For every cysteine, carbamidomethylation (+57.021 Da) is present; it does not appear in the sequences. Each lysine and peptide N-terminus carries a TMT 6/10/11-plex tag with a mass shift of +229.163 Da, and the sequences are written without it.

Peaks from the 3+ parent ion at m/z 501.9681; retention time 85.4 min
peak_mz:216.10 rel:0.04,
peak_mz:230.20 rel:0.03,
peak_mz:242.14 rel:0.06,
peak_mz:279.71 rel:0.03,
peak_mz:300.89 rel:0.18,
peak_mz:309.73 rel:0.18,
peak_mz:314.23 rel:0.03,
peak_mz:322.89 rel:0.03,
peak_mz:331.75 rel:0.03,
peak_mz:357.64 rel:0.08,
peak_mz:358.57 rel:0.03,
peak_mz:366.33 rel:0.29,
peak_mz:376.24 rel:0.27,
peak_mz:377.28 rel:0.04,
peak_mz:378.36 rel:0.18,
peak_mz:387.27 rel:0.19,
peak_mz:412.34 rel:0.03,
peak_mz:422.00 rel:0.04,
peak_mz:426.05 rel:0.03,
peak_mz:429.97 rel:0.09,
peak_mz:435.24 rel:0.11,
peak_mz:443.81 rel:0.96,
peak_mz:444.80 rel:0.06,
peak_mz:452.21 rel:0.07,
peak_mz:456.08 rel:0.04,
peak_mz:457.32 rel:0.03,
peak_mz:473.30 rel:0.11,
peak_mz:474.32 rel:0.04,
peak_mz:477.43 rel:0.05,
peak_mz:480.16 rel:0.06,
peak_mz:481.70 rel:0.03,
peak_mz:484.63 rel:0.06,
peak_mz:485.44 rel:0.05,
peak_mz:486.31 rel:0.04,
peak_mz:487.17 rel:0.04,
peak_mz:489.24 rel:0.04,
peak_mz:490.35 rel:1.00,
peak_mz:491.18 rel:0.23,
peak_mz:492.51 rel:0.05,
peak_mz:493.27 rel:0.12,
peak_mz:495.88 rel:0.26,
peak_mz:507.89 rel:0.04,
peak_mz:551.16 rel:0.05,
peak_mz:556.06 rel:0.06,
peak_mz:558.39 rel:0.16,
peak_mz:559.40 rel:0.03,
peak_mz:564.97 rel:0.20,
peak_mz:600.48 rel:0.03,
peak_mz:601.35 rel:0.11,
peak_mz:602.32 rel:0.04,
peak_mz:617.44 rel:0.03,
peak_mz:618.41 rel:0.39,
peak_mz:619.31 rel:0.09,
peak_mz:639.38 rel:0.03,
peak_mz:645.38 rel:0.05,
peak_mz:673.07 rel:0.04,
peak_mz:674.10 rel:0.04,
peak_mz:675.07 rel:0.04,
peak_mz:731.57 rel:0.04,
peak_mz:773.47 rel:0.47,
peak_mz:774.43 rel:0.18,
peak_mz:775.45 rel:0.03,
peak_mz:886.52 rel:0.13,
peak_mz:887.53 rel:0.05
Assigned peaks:
376.24: y1
490.35: y2
618.41: y3
309.73: y3++
731.57: y4
366.33: y4++
558.39: b3
645.38: b4
773.47: b5
387.27: b5++
886.52: b6
443.81: b6++
564.97: b8++
473.30: y2-NH3
601.35: y3-NH3
412.34: b2-H2O
378.36: b5-H2O++
435.24: b6-H2O++ or b6-NH3++
377.28: y1 iso1
474.32: y2-NH3 iso1
491.18: y2 iso1
559.40: b3 iso1
602.32: y3-NH3 iso1
619.31: y3 iso1
774.43: b5 iso1
887.53: b6 iso1
Candidate peptides:
#1 SLQSQLQNK (high, 99%)
Mods: only the fixed ones | Calculated mass: 1502.8822 Da | Intensity explained: 73% | Protein: Golgin subfamily B member 1 (GOLGB1, Q14789) | Residues: 835-843 | Taxon: Homo sapiens | Order taken from the database: S1-Q3

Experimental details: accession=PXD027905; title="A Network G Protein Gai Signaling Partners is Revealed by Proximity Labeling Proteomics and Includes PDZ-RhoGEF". In terms of species, the sample is from Homo sapiens. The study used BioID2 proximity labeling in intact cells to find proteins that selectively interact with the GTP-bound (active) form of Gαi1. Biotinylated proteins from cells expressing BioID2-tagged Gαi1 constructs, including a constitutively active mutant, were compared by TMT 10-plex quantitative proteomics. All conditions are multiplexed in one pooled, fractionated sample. The proteins underwent trypsin digestion. Fragmentation by CID; spectra measured on Orbitrap Fusion. Fragments were measured at unit resolution, so match them within 0.5 m/z.